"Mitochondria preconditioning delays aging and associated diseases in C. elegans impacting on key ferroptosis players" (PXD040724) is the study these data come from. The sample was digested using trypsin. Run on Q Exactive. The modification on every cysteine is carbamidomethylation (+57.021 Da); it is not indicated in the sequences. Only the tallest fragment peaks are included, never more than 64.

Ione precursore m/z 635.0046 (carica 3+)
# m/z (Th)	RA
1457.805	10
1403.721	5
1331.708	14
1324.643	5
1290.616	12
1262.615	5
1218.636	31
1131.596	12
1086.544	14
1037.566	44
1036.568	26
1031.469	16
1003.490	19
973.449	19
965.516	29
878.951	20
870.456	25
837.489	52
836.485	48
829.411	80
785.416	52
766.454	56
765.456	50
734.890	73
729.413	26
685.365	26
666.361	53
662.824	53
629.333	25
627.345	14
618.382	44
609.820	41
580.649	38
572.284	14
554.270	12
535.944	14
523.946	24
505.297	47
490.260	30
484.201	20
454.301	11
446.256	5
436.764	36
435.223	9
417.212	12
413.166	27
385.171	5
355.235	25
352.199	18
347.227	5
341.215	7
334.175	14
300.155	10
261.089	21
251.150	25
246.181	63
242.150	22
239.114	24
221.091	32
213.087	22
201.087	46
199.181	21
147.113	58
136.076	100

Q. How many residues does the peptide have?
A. The peptide is 17 residues long.

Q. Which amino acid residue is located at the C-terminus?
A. Residue: lysine (K).

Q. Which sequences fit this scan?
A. YGLTHLSSGDLLRDEVK
Estimated confidence: firm

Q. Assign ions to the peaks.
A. 136.076 = imm. Y | 829.411 = b15(2+) | 734.890 = y13(2+) | 246.181 = y2 | 147.113 = y1 | 666.361 = y12(2+) | 785.416 = y14(2+) | 609.820 = y11(2+) | 580.649 = y16(3+) | 436.764 = y7(2+) | 221.091 = b2 | 1218.636 = y11 | 685.365 = b6 | 629.333 = b12(2+) | 251.150 = HL internal | 523.946 = y14(3+) | 239.114 = TH internal | 878.951 = b16(2+) | 1003.490 = a10 | 352.199 = LTH internal | 1031.469 = b10 | 572.284 = b5 | 334.175 = b3 | 1331.708 = y12 | 417.212 = b4-18 | 554.270 = b5-18 | 1131.596 = y10 | 435.223 = b4